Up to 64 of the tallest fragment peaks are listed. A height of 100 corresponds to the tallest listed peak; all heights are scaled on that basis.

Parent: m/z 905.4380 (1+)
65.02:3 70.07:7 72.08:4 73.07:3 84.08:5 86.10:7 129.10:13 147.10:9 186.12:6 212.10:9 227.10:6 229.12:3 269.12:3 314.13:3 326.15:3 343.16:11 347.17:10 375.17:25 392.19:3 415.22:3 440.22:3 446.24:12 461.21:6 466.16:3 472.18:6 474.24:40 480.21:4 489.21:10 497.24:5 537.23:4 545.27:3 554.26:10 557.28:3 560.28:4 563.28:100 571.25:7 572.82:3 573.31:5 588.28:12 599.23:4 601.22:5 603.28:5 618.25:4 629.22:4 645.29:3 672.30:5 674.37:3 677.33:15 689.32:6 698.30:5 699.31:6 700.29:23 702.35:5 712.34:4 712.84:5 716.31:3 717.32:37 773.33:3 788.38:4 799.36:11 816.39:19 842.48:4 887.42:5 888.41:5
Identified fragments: y(6) at 563.28, y(7) at 677.33, b(2) at 229.12, b(3) at 343.16, b(4) at 440.22, b(5) at 497.24, b(6) at 554.26, b(7) at 717.32, b(8) at 816.39, b(5)-NH3 at 480.21, b(6)-NH3 at 537.23, b(7)-H2O at 699.31, b(7)-NH3 at 700.29, b(8)-NH3 at 799.36, a(7) at 689.32, parent-NH3 at 888.41, internal NP at 212.10, internal NPG at 269.12, internal NPGG at 326.15, internal PGGY at 375.17, internal PGGYV at 474.24, Imm-P at 70.07, Imm-V at 72.08
Possible sequences:
  VENPGGYVA (99%)
Calculated mass: 904.4290 Da; Precursor error: +1.9 ppm; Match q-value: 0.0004; From protein: Transferrin receptor protein 1 (TFRC, P02786); Protein's organism: Homo sapiens; Measured neutral mass: 904.431 Da; Residues whose order the peaks leave open: V1-E2

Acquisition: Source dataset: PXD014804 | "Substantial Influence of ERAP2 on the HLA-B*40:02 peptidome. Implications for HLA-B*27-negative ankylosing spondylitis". The sample was sourced from Homo sapiens. The sample: strain: HMy2.C1R transfected with HLA-B*40:02; material: B lymphoblastoid cells; extract: HLA class I-bound peptides (W6/32 immunoaffinity, acid elution). Prep note: protease digestion skipped. Instrument: Q Exactive (fragmentation by HCD).